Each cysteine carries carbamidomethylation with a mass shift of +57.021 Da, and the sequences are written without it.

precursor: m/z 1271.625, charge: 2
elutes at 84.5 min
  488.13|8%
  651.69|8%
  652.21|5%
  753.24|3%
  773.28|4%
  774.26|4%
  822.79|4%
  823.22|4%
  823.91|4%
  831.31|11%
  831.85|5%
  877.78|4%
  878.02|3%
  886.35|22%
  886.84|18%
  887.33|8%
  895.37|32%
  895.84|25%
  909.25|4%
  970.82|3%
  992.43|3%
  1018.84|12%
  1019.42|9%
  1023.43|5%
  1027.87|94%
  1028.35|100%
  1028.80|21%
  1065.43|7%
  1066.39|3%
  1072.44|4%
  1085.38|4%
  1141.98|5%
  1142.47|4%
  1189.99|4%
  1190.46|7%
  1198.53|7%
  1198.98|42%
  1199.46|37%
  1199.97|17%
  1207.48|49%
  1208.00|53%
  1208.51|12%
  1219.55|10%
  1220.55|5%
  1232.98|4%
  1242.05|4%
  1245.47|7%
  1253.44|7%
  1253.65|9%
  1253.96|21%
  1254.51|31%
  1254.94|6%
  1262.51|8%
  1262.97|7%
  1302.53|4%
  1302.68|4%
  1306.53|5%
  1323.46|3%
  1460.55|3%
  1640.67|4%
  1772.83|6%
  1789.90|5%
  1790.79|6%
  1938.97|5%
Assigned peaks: y4 at 488.13, y7 +GLD at 773.28, y8 +L at 886.35, y9 +W at 1072.44, y10 +F at 1219.55, y14 at 1789.90, y14²⁺ at 895.37, b8 at 753.24, b9 +R at 909.25, b10 +R at 1065.43, b12 +EE at 1323.46, b18²⁺ at 1028.35, b21²⁺ +NLN at 1198.98, y12-NH3 at 1460.55, y14-NH3 at 1772.83, b12-NH3 at 1306.53, b18-H2O²⁺ at 1018.84, p-H2O²⁺ at 1262.51, b10 isotope at 1066.39, y10 isotope at 1220.55, y14 isotope at 1790.79
Plausible peptides:
  AYAAGFGDRREEFWLGLDNLNK (prob. 99%)
PTMs: none | Molecular formula: C115H168N32O34 | Calculated mass: 2541.2401 Da | Bonds covered: 9 of 21 | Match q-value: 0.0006 | Protein: Tenascin (TNC, P24821) | Protein's organism: Homo sapiens | Measured neutral mass: 2541.235 Da

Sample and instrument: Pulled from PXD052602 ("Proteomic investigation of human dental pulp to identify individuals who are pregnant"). The analysed material came from Homo sapiens. Experimental condition: material: dental pulp. Proteolysis was carried out with trypsin. Instrument used: LTQ Orbitrap Elite. Fragmentation used: CID. Expect fragment mass errors of up to 0.5 m/z.